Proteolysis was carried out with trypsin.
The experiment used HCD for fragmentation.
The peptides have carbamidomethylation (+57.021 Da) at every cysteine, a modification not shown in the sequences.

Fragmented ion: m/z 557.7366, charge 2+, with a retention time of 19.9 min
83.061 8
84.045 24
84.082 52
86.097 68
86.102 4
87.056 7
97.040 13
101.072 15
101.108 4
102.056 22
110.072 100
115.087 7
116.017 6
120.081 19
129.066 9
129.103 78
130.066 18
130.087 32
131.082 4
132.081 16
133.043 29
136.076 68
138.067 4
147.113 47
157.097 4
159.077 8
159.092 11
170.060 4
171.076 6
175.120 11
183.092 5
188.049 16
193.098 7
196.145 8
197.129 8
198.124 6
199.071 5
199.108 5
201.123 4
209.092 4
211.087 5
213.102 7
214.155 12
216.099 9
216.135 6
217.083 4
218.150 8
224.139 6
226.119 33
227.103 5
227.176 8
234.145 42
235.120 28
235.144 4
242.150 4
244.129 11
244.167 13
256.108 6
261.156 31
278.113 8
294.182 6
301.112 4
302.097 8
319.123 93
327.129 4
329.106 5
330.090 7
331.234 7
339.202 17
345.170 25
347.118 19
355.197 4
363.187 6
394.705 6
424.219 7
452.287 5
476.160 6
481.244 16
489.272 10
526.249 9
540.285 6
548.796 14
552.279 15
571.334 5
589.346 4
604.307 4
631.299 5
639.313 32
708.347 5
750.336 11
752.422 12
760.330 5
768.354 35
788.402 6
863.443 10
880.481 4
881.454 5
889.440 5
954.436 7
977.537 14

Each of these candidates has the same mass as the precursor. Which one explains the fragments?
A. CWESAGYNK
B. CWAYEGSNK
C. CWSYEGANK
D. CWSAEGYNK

The answer is CWESAGYNK, option A. For the b and y ions, the match counts are 10 for A, 5 for B, 5 for C and 7 for D.

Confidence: very strong, 99%
Fragment annotation:
mz,ion
84.045,Imm-E-H2O
84.082,Imm-K-NH3
87.056,Imm-N
101.108,Imm-K
102.056,Imm-E
129.103,y1-H2O
130.087,y1-NH3
133.043,a1
136.076,Imm-Y
147.113,y1
159.092,Imm-W
216.099,internal SAG
244.129,y2-NH3
261.156,y2
319.123,a2
329.106,b2-H2O
347.118,b2
424.219,y3
476.160,b3
481.244,y4
552.279,y5
639.313,y6
750.336,y7-H2O
768.354,y7
954.436,y8
Likely interfering peptide: HPQLLYESK, 2+, precursor 557.80. Ions: y2 234.145, b2 235.120, y3 363.187, y4 526.249, b5 589.346, y6 752.422, y7 880.481, b7 881.454, y8 977.537